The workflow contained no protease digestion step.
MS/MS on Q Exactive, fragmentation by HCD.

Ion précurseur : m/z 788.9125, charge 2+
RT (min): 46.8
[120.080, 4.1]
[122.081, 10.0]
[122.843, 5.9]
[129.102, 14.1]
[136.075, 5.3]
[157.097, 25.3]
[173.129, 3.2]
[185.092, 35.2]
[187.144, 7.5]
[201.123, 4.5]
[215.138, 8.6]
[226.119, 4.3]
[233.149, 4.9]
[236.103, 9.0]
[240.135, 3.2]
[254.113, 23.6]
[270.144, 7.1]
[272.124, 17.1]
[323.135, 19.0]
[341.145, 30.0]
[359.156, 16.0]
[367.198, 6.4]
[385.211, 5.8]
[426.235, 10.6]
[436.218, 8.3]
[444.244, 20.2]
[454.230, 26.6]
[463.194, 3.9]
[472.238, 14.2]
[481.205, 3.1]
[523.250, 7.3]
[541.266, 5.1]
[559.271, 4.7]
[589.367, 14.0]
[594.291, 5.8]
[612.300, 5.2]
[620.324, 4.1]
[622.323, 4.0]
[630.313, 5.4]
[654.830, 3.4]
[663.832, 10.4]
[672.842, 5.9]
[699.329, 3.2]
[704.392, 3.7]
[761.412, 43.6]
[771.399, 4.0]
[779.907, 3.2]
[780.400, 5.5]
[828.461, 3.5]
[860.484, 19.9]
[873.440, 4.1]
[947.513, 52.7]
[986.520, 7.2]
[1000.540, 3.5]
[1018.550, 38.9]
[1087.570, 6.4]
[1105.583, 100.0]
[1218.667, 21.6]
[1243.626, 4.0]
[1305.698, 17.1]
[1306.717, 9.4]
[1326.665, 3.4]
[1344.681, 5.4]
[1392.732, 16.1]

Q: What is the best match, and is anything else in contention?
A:
1) SPSSLSASVGDRVTIT	almost certain, 99%

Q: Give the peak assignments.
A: 157.097 (a2+), 173.129 (internal-SL-CO), 185.092 (b2+), 201.123 (internal-SL), 215.138 (y2-H2O+), 233.149 (y2+), 254.113 (b3-H2O+), 272.124 (b3+), 341.145 (b4-H2O+), 359.156 (b4+), 444.244 (a5+), 454.230 (b5-H2O+), 472.238 (b5+), 541.266 (b6-H2O+), 559.271 (b6+), 589.367 (y5+), 612.300 (b7-H2O+), 622.323 (b13++), 630.313 (b7+), 663.832 (b14-H2O++), 672.842 (b14++), 699.329 (b8-H2O+), 704.392 (y6+), 761.412 (y7+), 779.907 (p-H2O++), 780.400 (p-NH3++), 860.484 (y8+), 873.440 (b10+), 947.513 (y9+), 1000.540 (y10-H2O+), 1018.550 (y10+), 1087.570 (y11-H2O+), 1105.583 (y11+), 1218.667 (y12+), 1243.626 (b13+), 1305.698 (y13+), 1326.665 (b14-H2O+), 1344.681 (b14+), 1392.732 (y14+)

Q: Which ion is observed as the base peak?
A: At m/z 1105.583: y11+, corresponding to the last 11 residues (SASVGDRVTIT), charge 1+.

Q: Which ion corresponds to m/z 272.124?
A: The peak at m/z 272.124 comes from b3+, that is, the first 3 residues (SPS), charge 1+.

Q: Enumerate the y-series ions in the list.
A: y2, y5, y6, y7, y8, y9, y10, y11, y12, y13 and y14.

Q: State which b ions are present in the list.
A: b2, b3, b4, b5, b6, b7, b10, b13 and b14.